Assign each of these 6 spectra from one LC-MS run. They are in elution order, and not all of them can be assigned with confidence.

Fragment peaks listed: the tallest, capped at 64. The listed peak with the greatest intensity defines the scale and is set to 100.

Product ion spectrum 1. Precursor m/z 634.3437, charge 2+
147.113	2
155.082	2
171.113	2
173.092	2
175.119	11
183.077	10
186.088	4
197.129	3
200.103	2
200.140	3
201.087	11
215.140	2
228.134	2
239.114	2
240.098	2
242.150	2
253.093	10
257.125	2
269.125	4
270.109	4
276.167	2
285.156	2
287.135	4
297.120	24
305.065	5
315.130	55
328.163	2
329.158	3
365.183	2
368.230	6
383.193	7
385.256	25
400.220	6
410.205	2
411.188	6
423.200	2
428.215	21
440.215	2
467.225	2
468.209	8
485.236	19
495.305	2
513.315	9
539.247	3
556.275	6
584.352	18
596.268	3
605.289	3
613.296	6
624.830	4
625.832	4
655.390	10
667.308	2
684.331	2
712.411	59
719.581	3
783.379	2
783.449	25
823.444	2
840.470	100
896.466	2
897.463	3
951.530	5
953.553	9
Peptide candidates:
  [Formyl]-TANLGAGAAQPLR | favoured
  T[Formyl]ANLGAGAAQPLR | outside chance
The doubt is over which residue is modified.
Observed mass: 1266.673 Da
Identified fragments for the leading candidate: 171.11 internal LG; 173.09 a_2; 175.12 y_1; 183.08 b_2-H2O; 186.09 internal AN; 200.10 internal AQ; 200.14 internal NL-CO; 201.09 b_2; 228.13 internal NL; 242.15 internal LGA; 257.13 internal GAGA; 285.16 internal NLG; 287.14 a_3; 297.12 b_3-H2O; 315.13 b_3; 328.16 internal GAAQ; 368.23 y_3-NH3; 385.26 y_3; 400.22 a_4; 410.21 b_4-H2O; 411.19 b_4-NH3; 428.22 b_4; 467.23 b_5-H2O; 468.21 b_5-NH3; 485.24 b_5; 495.31 y_4-H2O; 513.32 y_4; 539.25 b_6-NH3; 556.28 b_6; 584.35 y_5; 596.27 b_7-NH3; 613.30 b_7; 625.83 prec-NH3++; 655.39 y_6; 667.31 b_8-NH3; 684.33 b_8; 712.41 y_7; 783.45 y_8; 823.44 y_9-NH3; 840.47 y_9; 953.55 y_10

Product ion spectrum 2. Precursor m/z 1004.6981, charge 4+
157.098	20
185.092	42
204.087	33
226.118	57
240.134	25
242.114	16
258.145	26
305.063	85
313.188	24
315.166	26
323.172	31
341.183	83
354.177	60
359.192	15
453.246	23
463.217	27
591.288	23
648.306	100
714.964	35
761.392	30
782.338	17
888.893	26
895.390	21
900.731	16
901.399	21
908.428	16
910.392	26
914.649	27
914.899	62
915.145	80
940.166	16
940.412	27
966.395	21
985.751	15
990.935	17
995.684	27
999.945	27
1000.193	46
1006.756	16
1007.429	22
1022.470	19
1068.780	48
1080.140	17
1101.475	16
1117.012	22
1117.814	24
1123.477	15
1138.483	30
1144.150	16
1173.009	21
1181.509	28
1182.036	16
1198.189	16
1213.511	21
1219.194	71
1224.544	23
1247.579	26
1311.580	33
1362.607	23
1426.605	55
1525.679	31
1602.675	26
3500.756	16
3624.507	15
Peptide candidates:
  VGTTPQQVADSDDDHSEGGLVENHVDGTMNM[Oxidation]LGGGSSAGR at M+2 | probable
Observed mass: 4014.763 Da (M+2 peak)
Identified fragments: 157.10 b_2; 240.13 b_3-H2O; 258.15 b_3; 341.18 b_4-H2O; 354.18 internal PQQ; 359.19 b_4; 453.25 internal PQQV; 591.29 y_7; 648.31 y_8; 761.39 y_9; 888.89 y_18++; 900.73 y_27+++; 908.43 y_10; 999.95 prec-NH3++++; 1000.19 prec-NH3++++ M+1; 1022.47 y_11; 1101.48 y_33+++; 1144.15 y_34+++; 1219.19 y_36+++; 1224.54 y_25++; 1247.58 y_14-CH4SO; 1311.58 y_14; 1362.61 y_15-CH4SO; 1426.61 y_15; 1525.68 y_16

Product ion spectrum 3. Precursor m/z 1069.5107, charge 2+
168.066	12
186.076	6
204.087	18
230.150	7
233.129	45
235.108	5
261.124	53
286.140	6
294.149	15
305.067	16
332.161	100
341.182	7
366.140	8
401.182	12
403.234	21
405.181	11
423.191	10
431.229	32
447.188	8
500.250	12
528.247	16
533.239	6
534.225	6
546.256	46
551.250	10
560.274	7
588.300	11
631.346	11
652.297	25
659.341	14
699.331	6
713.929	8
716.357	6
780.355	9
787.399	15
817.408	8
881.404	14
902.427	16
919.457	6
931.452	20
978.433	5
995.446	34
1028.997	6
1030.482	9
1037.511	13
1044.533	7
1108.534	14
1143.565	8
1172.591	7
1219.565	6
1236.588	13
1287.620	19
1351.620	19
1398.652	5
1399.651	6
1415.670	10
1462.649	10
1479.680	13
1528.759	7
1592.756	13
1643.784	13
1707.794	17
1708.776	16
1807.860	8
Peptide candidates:
  PYAVDLQDQINTQTQEM[Oxidation]K | secure
Observed mass: 2137.007 Da
Identified fragments: 230.15 y_2-CH4SO; 233.13 a_2; 235.11 internal YA; 261.12 b_2; 286.14 internal AVD; 294.15 y_2; 332.16 b_3; 403.23 a_4; 405.18 y_3-H2O; 423.19 y_3; 431.23 b_4; 528.25 b_5-H2O; 533.24 y_4-H2O; 534.23 y_4-NH3; 546.26 b_5; 551.25 y_4; 588.30 y_5-CH4SO; 631.35 a_6; 652.30 y_5; 659.34 b_6; 716.36 y_6-CH4SO; 780.36 y_6; 787.40 b_7; 817.41 y_7-CH4SO; 881.40 y_7; 902.43 b_8; 931.45 y_8-CH4SO; 995.45 y_8; 1030.48 b_9; 1037.51 prec-CH4SO++; 1044.53 y_9-CH4SO; 1108.53 y_9; 1143.57 b_10; 1172.59 y_10-CH4SO; 1219.57 y_10-NH3; 1236.59 y_10; 1287.62 y_11-CH4SO; 1351.62 y_11; 1415.67 y_12-CH4SO; 1462.65 y_12-NH3; 1479.68 y_12; 1528.76 y_13-CH4SO; 1592.76 y_13; 1643.78 y_14-CH4SO; 1707.79 y_14

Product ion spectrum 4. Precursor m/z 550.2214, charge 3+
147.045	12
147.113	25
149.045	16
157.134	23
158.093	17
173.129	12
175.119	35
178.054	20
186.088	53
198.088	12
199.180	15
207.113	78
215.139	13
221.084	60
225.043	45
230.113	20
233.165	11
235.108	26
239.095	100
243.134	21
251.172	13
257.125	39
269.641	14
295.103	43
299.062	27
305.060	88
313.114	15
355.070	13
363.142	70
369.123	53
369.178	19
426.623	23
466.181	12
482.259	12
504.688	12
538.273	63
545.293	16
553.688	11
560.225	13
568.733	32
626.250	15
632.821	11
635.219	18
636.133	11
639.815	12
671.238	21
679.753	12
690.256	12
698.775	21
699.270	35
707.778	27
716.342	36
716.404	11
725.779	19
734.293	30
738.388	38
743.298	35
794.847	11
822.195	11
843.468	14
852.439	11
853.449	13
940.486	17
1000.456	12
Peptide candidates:
  YAYDGEDFIEFNK with a calcium ion in place of two protons (+37.947 Da) (unlocalised) | probable
Observed mass: 1647.642 Da
Identified fragments: 147.11 y_1; 207.11 a_2; 235.11 b_2; 560.23 y_9-NH3++; 568.73 y_9++; 626.25 y_10++; 698.78 y_11-H2O++; 699.27 y_11-H2O++ M+1; 707.78 y_11++; 734.29 y_12-H2O++; 743.30 y_12++

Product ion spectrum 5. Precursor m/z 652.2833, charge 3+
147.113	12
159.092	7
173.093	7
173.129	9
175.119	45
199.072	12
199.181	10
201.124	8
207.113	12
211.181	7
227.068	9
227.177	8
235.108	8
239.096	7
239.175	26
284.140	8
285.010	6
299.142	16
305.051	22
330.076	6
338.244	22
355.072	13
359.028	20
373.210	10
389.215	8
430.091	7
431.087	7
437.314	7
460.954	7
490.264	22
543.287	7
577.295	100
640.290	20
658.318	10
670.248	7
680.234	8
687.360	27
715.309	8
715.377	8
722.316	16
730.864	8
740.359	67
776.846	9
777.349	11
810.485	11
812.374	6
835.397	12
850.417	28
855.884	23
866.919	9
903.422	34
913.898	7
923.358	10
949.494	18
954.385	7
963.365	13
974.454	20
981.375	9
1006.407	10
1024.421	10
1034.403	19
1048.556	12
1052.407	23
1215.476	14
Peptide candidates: unassigned
Observed mass: 1953.828 Da

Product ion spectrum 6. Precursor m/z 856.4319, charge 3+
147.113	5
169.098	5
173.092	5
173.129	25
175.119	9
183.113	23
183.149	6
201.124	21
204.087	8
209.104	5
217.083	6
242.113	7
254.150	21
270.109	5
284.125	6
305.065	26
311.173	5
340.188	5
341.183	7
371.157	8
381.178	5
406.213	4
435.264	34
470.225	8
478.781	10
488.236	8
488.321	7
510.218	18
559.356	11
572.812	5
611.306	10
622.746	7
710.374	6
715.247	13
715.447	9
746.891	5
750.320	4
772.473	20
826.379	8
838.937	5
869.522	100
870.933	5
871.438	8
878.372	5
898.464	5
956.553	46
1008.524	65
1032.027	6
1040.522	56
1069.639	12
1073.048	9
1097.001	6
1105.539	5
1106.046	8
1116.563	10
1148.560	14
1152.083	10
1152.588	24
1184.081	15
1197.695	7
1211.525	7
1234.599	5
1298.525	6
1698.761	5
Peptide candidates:
  VTASEPLETM[Oxidation]GSEGALSPGGVASLLR, carrying a sodium ion in place of a proton (+21.982 Da) at an undetermined site | probable
Observed mass: 2566.274 Da
Identified fragments: 173.09 internal TA; 173.13 a_2; 175.12 y_1; 183.11 b_2-H2O; 201.12 b_2; 217.08 internal SE; 242.11 internal SPG; 254.15 b_3-H2O; 311.17 internal PGGV; 340.19 internal EPL; 341.18 b_4-H2O; 435.26 y_9++; 470.23 b_5-H2O; 478.78 y_10++; 488.24 b_5; 488.32 y_4; 559.36 y_5; 715.45 y_7; 746.89 y_16++; 772.47 y_8; 838.94 y_18-CH4SO++; 869.52 y_9; 870.93 y_18++; 871.44 y_18++ M+1; 956.55 y_10; 1008.52 y_21-CH4SO++; 1040.52 y_21++; 1069.64 y_11; 1116.56 y_23-CH4SO++; 1148.56 y_23++; 1152.08 y_24-CH4SO++; 1152.59 y_24-CH4SO++ M+1; 1184.08 y_24++; 1197.70 y_13; 1234.60 y_25++; 1698.76 b_17

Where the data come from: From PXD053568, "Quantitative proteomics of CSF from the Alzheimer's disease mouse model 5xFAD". Sample organism: Mus musculus. The study tests how amyloid pathology in the 5xFAD Alzheimer's disease mouse model changes the cerebrospinal fluid proteome, using an improved CSF collection method. CSF from 7-month-old 5xFAD mice and wild-type littermates (n = 5 each) was analysed by label-free LC-MS/MS with both data-dependent and data-independent acquisition. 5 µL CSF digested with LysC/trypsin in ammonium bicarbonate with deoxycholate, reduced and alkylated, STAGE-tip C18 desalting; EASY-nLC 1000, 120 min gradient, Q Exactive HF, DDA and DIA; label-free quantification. The proteins were cleaved with trypsin. The peptide ions were fragmented by HCD; the mass spectrometer was Q Exactive HF.